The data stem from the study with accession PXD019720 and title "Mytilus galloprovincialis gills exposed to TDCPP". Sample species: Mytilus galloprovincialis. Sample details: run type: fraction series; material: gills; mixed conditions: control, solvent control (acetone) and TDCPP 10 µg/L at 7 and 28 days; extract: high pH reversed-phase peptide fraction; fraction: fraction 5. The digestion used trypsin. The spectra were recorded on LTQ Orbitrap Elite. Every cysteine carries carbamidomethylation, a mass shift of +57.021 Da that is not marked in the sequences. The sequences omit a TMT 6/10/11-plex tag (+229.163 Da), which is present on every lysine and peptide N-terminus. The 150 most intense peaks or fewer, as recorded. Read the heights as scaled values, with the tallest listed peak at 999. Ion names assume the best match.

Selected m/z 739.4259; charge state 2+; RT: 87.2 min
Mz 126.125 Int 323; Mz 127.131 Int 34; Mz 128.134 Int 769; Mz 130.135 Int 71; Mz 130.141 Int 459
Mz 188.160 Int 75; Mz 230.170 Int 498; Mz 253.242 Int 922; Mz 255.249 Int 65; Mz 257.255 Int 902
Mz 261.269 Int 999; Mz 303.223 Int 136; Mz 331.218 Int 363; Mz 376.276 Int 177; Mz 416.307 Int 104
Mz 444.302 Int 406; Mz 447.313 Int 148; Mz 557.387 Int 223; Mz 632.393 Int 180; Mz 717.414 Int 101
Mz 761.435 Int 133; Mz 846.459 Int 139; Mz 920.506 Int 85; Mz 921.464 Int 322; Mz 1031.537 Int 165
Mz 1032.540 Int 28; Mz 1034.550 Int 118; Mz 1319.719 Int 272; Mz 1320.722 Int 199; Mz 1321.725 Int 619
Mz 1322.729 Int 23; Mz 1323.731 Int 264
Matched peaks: 376.28 y1+ +K, 447.31 y2+ +A, 632.39 y4+ +GQ, 761.44 y5+ +E, 921.46 y6+ +C, 1034.55 y7+ +I, 331.22 b1+ +T, 444.30 b2+ +L, 557.39 b3+ +I, 717.41 b4+ +C, 846.46 b5+ +E, 1031.54 b7+ +GQ, 303.22 a1+, 416.31 a2+, 230.17 whole tag, 126.13 reporter ion, 127.13 reporter ion, 128.13 reporter ion, 130.14 reporter ion, 130.14 reporter ion, 1032.54 b7+ M+1
Leading candidate: TLICEGQAK (confident)
Mods: only the fixed ones
Intensity explained: 53%
Backbone bonds with an ion: 7 of 8
Observed mass: 1476.837 Da